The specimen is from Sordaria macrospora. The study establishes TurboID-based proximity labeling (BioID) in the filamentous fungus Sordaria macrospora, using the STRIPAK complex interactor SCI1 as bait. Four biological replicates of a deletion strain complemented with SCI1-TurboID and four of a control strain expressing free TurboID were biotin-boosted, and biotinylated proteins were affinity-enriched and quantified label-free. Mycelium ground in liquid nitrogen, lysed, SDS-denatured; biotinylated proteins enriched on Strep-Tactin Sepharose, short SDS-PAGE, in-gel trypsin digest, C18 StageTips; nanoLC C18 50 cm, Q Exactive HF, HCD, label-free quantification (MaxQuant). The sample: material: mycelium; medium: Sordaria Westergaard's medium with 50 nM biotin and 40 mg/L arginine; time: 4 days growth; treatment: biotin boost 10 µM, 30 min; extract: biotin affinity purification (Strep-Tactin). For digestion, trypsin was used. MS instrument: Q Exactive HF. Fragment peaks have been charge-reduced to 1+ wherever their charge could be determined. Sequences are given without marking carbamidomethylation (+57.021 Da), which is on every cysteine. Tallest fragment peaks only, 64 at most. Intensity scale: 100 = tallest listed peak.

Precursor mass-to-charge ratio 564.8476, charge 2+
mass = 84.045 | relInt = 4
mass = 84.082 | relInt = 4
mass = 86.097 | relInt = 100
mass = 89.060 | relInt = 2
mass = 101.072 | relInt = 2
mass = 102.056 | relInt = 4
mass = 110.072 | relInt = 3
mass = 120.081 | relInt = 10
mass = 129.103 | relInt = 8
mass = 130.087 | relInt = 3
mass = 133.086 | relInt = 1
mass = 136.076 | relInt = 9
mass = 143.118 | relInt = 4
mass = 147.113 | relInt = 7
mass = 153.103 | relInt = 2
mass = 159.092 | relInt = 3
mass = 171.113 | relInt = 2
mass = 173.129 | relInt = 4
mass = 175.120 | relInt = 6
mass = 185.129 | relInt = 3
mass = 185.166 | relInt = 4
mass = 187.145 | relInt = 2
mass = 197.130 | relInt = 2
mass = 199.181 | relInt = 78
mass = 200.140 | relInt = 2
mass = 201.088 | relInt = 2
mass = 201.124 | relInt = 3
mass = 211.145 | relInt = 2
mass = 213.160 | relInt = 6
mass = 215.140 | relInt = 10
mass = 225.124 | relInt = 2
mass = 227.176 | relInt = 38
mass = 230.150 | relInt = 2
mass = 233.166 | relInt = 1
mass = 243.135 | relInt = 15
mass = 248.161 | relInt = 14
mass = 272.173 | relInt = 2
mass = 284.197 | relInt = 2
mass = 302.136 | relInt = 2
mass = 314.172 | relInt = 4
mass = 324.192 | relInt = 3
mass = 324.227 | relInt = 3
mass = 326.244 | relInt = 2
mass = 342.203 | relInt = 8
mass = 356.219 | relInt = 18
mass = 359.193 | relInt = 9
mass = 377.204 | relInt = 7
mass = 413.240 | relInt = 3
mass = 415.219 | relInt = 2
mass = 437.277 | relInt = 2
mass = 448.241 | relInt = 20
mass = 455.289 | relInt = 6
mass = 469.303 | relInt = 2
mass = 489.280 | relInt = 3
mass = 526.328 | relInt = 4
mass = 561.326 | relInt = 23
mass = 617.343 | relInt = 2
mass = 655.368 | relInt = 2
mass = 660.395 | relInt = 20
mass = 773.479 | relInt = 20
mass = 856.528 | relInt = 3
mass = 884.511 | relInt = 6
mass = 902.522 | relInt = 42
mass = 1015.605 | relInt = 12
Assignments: imm(L/I) at 86.097, a2 at 199.181, y8 at 902.522, b2 at 227.176, y5 at 561.326, y6 at 660.395, y4 at 448.241, y7 at 773.479, b3 at 356.219, int(LE) at 243.135, y2 at 248.161, y9 at 1015.605, int(LE-CO) at 215.140, y3-H2O at 359.193, int(ELV) at 342.203, y1-H2O at 129.103, y3 at 377.204, y1 at 147.113, y8-H2O at 884.511, int(LELV) at 455.289, int(LV) at 213.160, int(LAE) at 314.172, imm(E) at 102.056, imm(K-NH3) at 84.082, int(LV-CO) at 185.166, imm(E-H2O) at 84.045, y1-NH3 at 130.087, int(ELV-H2O) at 324.192, int(LA) at 185.129, int(VLAE) at 413.240, int(LVL) at 326.244, y2-H2O at 230.150, b4 at 469.303, int(AE) at 201.088, int(AET) at 302.136, int(LAET) at 415.219, int(VLA) at 284.197, int(LE-H2O) at 225.124
Plausible peptides:
1) ILELVLAETK [0.99]
PTMs: none
Elemental formula: C52H93N11O16
Theoretical neutral mass: 1127.6802 Da
Precursor error: +0.4 ppm
Intensity explained: 87%
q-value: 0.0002
Protein: AAA+ ATPase domain-containing protein (SMACR_01825, A0A8S9A5U2)
Position in protein: 299-308
Neutral mass: 1127.681 Da
Order taken from the database: none